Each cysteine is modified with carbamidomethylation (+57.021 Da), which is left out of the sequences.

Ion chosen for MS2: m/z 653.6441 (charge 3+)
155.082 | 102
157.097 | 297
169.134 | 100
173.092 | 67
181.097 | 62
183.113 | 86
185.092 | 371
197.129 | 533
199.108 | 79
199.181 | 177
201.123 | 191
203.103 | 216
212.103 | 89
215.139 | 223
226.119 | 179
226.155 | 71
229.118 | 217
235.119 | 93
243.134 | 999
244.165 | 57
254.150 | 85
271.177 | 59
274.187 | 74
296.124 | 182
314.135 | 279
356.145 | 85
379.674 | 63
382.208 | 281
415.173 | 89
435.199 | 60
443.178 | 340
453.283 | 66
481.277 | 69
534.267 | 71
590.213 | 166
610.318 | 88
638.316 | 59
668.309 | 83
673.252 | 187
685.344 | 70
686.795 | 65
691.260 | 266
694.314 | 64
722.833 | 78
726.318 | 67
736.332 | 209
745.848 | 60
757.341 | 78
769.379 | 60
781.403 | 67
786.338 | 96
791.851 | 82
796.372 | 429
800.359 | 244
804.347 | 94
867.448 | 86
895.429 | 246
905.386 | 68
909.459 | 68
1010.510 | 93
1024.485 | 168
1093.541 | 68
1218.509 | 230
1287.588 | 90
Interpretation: SPEEM(ox)TIYNHPGVQVEL
Estimated confidence: 99%
Not ruled out: nothing close
Modifications: oxidation on M5 | Elemental formula: C85H131N21O30S | Precursor error: +0.7 ppm | Share of listed intensity explained: 63% | Cleavages seen: 10 of 16 | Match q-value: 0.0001 | Taxon: Mus musculus | Order taken from the database: S1-P2, Y8-H10, P11-G12, V15-L17
Interpreted peaks:
155.082: PG internal
157.097: a2
185.092: b2
197.129: TI-H2O internal
201.123: VE-CO internal
215.139: TI internal
229.118: VE internal
235.119: HP internal
243.134: y2-H2O
254.150: PGV internal
296.124: b3-H2O
314.135: b3
356.145: PEE internal
382.208: PGVQ internal
415.173: YNH internal
443.178: b4
481.277: PGVQV internal
590.213: b5
610.318: PGVQVE internal
673.252: b6-H2O
686.795: b12^2
691.260: b6
736.332: b13^2
786.338: b7-H2O
791.851: b14-NH3^2
800.359: b14^2
804.347: b7
1218.509: b10

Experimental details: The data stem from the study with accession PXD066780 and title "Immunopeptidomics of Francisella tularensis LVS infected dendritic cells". Was there a digestion step? No, the peptides were measured without protease treatment. Data acquired on Q Exactive.